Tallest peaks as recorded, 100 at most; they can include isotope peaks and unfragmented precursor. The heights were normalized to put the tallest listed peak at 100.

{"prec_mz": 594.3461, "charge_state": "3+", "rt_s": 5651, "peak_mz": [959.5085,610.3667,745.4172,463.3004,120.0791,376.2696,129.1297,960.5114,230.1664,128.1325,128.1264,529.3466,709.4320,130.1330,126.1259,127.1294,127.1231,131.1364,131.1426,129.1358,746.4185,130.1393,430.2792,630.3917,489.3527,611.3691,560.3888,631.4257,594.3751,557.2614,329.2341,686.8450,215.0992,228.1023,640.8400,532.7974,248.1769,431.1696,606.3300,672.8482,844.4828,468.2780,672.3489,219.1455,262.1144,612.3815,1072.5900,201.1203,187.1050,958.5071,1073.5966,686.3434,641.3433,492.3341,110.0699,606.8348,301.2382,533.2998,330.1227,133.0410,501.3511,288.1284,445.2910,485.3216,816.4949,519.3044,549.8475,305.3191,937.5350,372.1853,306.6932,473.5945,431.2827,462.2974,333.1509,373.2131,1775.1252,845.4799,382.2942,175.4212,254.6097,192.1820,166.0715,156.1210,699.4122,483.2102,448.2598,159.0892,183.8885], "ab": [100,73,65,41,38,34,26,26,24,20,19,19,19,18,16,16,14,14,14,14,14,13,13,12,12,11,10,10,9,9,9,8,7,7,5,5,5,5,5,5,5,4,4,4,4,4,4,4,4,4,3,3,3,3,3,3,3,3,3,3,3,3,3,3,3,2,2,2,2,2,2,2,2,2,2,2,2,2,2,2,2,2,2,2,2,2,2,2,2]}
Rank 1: (+229.16)-VTVTDVDIVFSK(+229.16)
Chance of being right: 0.99
Alternative assignments: none
PTMs: a TMT 6/10/11-plex tag on the N-terminus and a TMT 6/10/11-plex tag on K12; Calculated mass: 1780.0388 Da; Matched intensity: 80%; Backbone bonds with an ion: 11 of 11; Neutral mass: 1780.016 Da; Termini: one end was not made by the enzyme; Residues whose order the peaks leave open: none
Assigned peaks: y1 = 376.2696, y2 = 463.3004, y3 = 610.3667, y4 = 709.4320, y6 = 937.5350, b1 = 329.2341, b2 = 430.2792, b3 = 529.3466, b4 = 630.3917, b5 = 745.4172, b6 = 844.4828, b7 = 959.5085, b8 = 1072.5900, y2-H2O = 445.2910, b4-H2O = 612.3815, a1 = 301.2382, a3 = 501.3511, a6 = 816.4949, int DV-CO = 187.1050, int TV = 201.1203, int DV = 215.0992, int DVD = 330.1227, int TDVD = 431.1696, Imm-F = 120.0791, tag ion = 230.1664, reporter ion = 126.1259, reporter ion = 127.1231, reporter ion = 127.1294, reporter ion = 128.1264, reporter ion = 128.1325, reporter ion = 129.1297, reporter ion = 129.1358, reporter ion = 130.1330, reporter ion = 130.1393, reporter ion = 131.1364, reporter ion = 131.1426, b2 isotope = 431.2827, y3 isotope = 611.3691, b5 isotope = 746.4185, b6 isotope = 845.4799, b7 isotope = 960.5114, b8 isotope = 1073.5966

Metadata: The biological source of the sample is Mus musculus. Sample conditions: run type: fraction series; material: striatum; mixed conditions: vehicle + L-dopa and sitagliptin + L-dopa; fraction: fraction 07. The digestion used trypsin. The measurements used Orbitrap Exploris 240 as the mass spectrometer and HCD for fragmentation.